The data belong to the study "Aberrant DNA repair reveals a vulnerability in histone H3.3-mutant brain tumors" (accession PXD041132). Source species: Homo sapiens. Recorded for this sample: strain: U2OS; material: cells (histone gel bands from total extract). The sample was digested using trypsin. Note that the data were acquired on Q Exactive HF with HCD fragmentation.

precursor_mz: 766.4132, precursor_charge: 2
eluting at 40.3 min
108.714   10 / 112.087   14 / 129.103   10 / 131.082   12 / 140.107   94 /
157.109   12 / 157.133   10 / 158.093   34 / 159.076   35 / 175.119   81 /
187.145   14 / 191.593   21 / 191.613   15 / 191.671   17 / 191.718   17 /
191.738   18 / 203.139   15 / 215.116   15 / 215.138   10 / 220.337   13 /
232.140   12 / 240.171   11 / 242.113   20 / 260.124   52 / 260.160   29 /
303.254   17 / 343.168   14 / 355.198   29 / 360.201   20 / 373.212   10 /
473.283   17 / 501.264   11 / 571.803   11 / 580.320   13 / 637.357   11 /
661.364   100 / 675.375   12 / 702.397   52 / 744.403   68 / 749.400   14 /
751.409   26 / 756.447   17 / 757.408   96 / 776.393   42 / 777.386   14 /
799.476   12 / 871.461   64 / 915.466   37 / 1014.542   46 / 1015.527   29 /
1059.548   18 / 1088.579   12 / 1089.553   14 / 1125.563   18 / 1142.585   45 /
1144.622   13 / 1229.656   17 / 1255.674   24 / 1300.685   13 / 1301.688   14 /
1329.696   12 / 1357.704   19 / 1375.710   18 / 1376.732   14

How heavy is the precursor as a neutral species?
A neutral mass of 1530.812 Da follows from (m/z − 1.00728) × 2.

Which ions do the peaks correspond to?
175.119 [y(1)], 232.140 [y(2)], 360.201 [y(4)], 473.283 [y(5)], 661.364 [y(7)], 776.393 [y(8)], 580.320 [y(11)++], 159.076 [b(2)], 260.124 [b(3)], 373.212 [b(4)], 501.264 [b(5)], 756.447 [b(7)], 871.461 [b(8)], 1059.548 [b(10)], 1229.656 [b(12)], 1300.685 [b(13)], 1357.704 [b(14)], 157.109 [y(1)-H2O], 158.093 [y(1)-NH3], 215.116 [y(2)-NH3], 343.168 [y(4)-NH3], 915.466 [y(9)-NH3], 1014.542 [y(10)-NH3], 1142.585 [y(11)-NH3], 571.803 [y(11)-NH3++], 1255.674 [y(12)-NH3], 242.113 [b(3)-H2O], 355.198 [b(4)-H2O], 131.082 [a(2)], 757.408 [prec-H2O++], 187.145 [internal TL-CO], 215.138 [internal TL], 112.087 [imm(R-NH3)], 1301.688 [b(13) iso1]

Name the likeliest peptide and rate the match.
* SATLQVRDSTLGAGR (confidence 99%)

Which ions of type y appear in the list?
y1, y2, y4, y5, y7, y8 and y11.

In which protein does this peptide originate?
RNA-binding protein NOB1 (NOB1, Q9ULX3), residues 382 to 396.

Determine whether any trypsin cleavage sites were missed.
1 found, after R7.